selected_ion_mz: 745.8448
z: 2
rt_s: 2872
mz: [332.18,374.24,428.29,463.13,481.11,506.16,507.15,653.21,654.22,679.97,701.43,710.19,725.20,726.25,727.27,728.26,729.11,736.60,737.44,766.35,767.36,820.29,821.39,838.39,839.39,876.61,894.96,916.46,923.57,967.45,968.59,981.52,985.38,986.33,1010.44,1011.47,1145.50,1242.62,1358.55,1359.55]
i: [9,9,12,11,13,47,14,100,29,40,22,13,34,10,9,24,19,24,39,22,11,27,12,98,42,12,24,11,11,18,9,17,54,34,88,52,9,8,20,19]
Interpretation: FTTMPFLFC[Carbamidomethyl]NVN
Confidence: 0.99
Alternatives: n/a
Modifications: carbamidomethylation on C9
Formula: C69H99N15O18S2
Monoisotopic mass: 1489.6734 Da
Explained intensity: 76%
Bonds covered: 7 of 11
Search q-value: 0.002
Order not shown by the fragments: F1-T2, T3-M4, P5-F6, N10-V11
What each peak is: b3-H2O+ (332.18) | b4-H2O+ (463.13) | b4+ (481.11) | y4+ (506.16) | y4+ isotope (507.15) | y5+ (653.21) | y5+ isotope (654.22) | b6+ (725.20) | b6+ isotope (726.25) | precursor-H2O++ (736.60) | y6+ (766.35) | y6+ isotope (767.36) | b7-H2O+ (820.29) | b7-H2O+ isotope (821.39) | b7+ (838.39) | b7+ isotope (839.39) | b8-H2O+ (967.45) | b8-H2O+ isotope (968.59) | b8+ (985.38) | b8+ isotope (986.33) | y8+ (1010.44) | y8+ isotope (1011.47) | b9+ (1145.50) | y10+ (1242.62) | b11+ (1358.55) | b11+ isotope (1359.55)

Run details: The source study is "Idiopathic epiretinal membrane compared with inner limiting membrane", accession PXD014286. The sample was prepared from Homo sapiens. Enzyme: trypsin. The instrument in this experiment was Orbitrap Fusion; ions were fragmented by CID. MS2 resolution: low (0.5 m/z tolerance).